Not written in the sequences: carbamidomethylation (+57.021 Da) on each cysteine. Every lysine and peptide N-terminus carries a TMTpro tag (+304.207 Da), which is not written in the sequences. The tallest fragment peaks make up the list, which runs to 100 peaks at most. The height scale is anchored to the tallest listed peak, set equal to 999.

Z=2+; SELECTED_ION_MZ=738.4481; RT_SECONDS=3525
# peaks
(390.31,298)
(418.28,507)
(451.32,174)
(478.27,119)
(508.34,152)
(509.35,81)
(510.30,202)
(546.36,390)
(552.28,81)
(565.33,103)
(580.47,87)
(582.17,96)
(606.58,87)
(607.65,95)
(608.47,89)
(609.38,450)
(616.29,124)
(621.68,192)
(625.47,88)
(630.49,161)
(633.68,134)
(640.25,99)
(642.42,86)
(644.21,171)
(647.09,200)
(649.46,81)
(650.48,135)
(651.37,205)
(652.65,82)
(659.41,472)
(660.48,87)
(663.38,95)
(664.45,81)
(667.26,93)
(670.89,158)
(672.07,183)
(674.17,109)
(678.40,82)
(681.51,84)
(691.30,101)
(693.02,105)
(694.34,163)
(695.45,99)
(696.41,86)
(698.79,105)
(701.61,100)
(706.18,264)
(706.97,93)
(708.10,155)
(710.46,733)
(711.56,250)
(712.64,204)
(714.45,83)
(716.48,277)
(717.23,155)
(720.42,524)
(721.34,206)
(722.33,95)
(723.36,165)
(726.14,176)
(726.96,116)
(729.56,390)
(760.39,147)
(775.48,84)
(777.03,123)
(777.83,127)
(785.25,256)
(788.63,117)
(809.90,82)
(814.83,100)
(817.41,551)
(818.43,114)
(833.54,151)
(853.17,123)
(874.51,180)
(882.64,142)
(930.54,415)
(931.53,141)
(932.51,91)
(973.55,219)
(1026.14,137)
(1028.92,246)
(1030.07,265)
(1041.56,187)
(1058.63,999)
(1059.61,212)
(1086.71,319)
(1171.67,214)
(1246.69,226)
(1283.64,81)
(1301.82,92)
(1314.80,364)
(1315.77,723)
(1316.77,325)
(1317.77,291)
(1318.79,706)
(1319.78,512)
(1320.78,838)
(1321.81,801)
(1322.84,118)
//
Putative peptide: LQLGGTVIGSAR (prob. 0.99)
Monoisotopic mass: 1474.8792 Da | Precursor mass error: +1.6 ppm | Explained intensity: 28% | Bonds covered: 8 of 11 | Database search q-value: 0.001 | Taxon: Homo sapiens | Order not shown by the fragments: G5-T6, G9-A11
Interpreted peaks: 390.31 -> a1 or y4, 418.28 -> b1, 546.36 -> b2, 642.42 -> b3-17, 659.41 -> b3, 660.48 -> b3 M+1, 716.48 -> b4, 729.56 -> p-18(2+), 760.39 -> y8, 817.41 -> y9, 818.43 -> y9 M+1, 874.51 -> b6, 930.54 -> y10, 931.53 -> y10 M+1, 973.55 -> b7, 1041.56 -> y11-17, 1058.63 -> y11, 1059.61 -> y11 M+1, 1086.71 -> b8, 1301.82 -> b11

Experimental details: Species: Homo sapiens. The sample: material: retina (macular punch inferior to fovea); mixed in multiplex: post-mortem interval 12 h and 18 h, 7 donors; fraction: high pH fraction 30% acetonitrile. The enzyme used for digestion was trypsin. Data were collected with CID fragmentation on Orbitrap Eclipse. Fragment masses are of low resolution, good to about 0.5 m/z.